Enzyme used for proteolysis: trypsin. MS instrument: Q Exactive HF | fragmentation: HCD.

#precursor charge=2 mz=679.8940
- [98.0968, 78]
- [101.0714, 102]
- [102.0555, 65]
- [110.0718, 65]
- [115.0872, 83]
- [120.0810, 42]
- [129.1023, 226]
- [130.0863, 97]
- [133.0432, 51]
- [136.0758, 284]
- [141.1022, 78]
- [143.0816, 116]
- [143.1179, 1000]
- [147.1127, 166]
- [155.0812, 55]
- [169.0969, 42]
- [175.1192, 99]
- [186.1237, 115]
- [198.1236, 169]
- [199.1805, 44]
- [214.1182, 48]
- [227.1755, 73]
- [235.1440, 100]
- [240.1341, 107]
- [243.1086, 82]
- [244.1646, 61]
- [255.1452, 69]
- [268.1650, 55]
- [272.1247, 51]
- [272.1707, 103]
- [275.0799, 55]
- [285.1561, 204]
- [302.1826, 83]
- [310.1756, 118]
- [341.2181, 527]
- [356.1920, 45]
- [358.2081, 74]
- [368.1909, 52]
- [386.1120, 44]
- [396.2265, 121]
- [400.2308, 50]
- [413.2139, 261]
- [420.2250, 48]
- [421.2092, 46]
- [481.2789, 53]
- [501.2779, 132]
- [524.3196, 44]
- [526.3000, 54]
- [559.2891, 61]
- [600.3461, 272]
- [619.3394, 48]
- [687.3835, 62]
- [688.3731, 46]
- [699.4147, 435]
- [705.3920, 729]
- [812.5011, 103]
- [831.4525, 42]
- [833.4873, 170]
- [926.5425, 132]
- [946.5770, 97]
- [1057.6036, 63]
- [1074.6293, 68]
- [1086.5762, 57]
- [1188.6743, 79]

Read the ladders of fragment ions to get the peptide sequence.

The 2+ precursor at m/z 679.8940 corresponds to a neutral mass of 1357.773 Da.

For the y series, read from the C-terminus and start from water plus a proton (19.018):
y1 147.1127: +128.0949 = K
y2 310.1756: +163.0629 = Y
y(n) 705.3920: +395.2164 = an unassigned stretch
y(n) 833.4873: +128.0953 = K
y(n) 946.5770: +113.0897 = L/I
y(n) 1074.6293: +128.0523 = Q
y(n) 1188.6743: +114.0450 = N
What remains between the final y ion and the whole peptide (MH+)? 170.11 = L/I with the terminal +57.02

Series: b; read from: N-terminus; start: a proton (1.007):
b2 285.1561: +284.1488 = a gap that may be Q + R (this step gives no order)
b3 413.2139: +128.0578 = Q
b4 526.3000: +113.0861 = L/I

So far the sequence reads (cam)-LNQLK{395.2164}YK, with masses in place of the unread parts. Any L could be I.

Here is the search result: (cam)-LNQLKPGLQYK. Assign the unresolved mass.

395.2164 Da is PGLQ, whose residues add up to 395.217.
The whole peptide comes to 1357.772 Da, against 1357.773 measured.

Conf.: highly likely, 90%
Ion assignments: 147.1127 [y1], 310.1756 [y2], 705.3920 [y6], 833.4873 [y7], 946.5770 [y8], 1074.6293 [y9], 1188.6743 [y10], 285.1561 [b2], 413.2139 [b3], 526.3000 [b4], 129.1023 [y1-H2O], 130.0863 [y1-NH3], 420.2250 [y3-H2O], 421.2092 [y3-NH3], 1057.6036 [y9-NH3], 396.2265 [b7-NH3(2+)], 143.1179 [a1], 155.0812 [internal PG], 243.1086 [internal NQ], 268.1650 [internal PGL], 356.1920 [internal NQL], 559.2891 [internal PGLQY], 101.0714 [Q immonium], 136.0758 [Y immonium]